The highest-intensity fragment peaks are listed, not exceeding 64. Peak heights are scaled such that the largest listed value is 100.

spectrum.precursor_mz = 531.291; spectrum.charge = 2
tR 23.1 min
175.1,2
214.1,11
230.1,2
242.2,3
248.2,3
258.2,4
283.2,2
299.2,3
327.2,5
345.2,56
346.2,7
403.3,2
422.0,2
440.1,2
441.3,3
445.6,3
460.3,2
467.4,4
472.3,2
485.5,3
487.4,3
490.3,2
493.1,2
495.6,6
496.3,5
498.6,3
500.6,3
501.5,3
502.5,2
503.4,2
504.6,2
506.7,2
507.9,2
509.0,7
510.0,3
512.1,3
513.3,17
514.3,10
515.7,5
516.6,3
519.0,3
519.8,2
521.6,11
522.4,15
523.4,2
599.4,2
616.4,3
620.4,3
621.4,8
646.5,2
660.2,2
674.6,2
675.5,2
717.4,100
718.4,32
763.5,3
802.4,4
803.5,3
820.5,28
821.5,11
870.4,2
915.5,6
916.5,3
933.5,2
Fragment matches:
248.2,y2
345.2,y3
616.4,y5
763.5,y6
820.5,y7
933.5,y8
467.4,y8^2
242.2,b2
299.2,b3
717.4,b6
230.1,y2-H2O
327.2,y3-H2O
802.4,y7-H2O
214.1,a2
522.4,precursor-H2O^2
718.4,b6+i
821.5,y7+i
Putative IDs:
  [+57.0215]-AIGFRDPTK (0.90)
Elemental formula: C47H76N14O14
Calculated monoisotopic mass: 1060.5665 Da
Protein match: Dye-decolorizing peroxidase (dyp, I6Y4U9)
Protein positions: 47-55
Observed mass: 1060.567 Da

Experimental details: Species: Mycobacterium tuberculosis variant bovis BCG. Sample conditions: strain: BCG; material: membrane vesicles; extract: SDS-PAGE in-gel tryptic digest. Digestion: trypsin. The experiment used LTQ Orbitrap Velos Pro as its mass spectrometer. The fragment scans are low resolution (about ±0.5 m/z).